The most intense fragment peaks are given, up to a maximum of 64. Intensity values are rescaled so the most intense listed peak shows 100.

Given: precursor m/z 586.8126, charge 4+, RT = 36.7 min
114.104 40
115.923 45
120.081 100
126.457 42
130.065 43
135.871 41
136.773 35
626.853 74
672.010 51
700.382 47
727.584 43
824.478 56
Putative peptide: LSLPSENGFFSDIIADKHVVR (confidence 60%) or none of these (confidence 40%)
Neutral mass: 2343.221 Da
Peaks accounted for: 120.081 [imm. F], 626.853 [y11 2+], 700.382 [y12 2+], 824.478 [y7]

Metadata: Taxonomy: Eubacterium maltosivorans. Sample conditions: material: cells; medium: basal medium with 2.5 g/L peptone and 2.5 g/L yeast extract; treatment: carnitine; dose: 20 mM; time: late exponential phase. Proteolysis: trypsin. The mass spectrometer used was Orbitrap Exploris 480, with HCD as the fragmentation method.